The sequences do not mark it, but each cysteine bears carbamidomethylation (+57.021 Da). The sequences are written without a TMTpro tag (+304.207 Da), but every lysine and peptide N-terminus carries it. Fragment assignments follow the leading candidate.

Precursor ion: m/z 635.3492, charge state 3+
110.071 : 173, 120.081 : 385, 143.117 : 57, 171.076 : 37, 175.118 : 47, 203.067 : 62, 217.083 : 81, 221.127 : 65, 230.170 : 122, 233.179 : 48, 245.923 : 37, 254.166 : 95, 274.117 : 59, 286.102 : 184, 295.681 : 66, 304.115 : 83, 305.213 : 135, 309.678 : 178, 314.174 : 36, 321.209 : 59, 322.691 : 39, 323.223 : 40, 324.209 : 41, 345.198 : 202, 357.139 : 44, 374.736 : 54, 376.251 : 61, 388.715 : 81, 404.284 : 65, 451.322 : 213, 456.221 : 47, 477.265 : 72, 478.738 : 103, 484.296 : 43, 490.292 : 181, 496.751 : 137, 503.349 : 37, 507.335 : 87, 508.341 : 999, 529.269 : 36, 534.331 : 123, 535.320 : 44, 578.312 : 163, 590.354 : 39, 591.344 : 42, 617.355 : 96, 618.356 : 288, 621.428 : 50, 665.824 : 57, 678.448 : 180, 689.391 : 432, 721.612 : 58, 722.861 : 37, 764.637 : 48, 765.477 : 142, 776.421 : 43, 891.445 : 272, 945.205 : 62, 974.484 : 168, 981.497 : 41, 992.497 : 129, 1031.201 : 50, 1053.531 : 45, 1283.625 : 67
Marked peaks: 451.322: y1 +K, 508.341: y2 +G, 621.428: y3 +I, 678.448: y4 +G, 765.477: y5 +S, 376.251: b1 +A, 490.292: b2 +N, 618.356: b3 +Q, 689.391: b4 +A, 776.421: b5 +S, 891.445: b6 +D, 992.497: b7 +T, 1283.625: b10 +FSG, 374.736: y5-NH3++, 974.484: b7-H2O, 590.354: a3, 203.067: int. SD, 217.083: int. DT, 286.102: int. SDT-H2O, 304.115: int. SDT, 120.081: Imm-F, 305.213: intact tag
Call: ANQASDTFSGIGK
ID confidence: 99%
PTMs: only the fixed ones
Molecular formula: C70[13C]14H136N18[15N]4O27
Calculated monoisotopic mass: 1903.0296 Da
Error: -2.0 ppm
Intensity explained: 58%
Bonds covered: 12 of 12
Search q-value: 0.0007
Source protein: Adipogenesis regulatory factor (ADIRF, Q15847)
Protein positions: 58-70
Protein's organism: Homo sapiens
Observed mass: 1903.026 Da

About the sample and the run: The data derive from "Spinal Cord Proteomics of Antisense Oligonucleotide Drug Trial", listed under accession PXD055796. The sample under study is from Homo sapiens. The protein sample was treated with trypsin for digestion. Instrument and fragmentation method: Orbitrap Astral, HCD.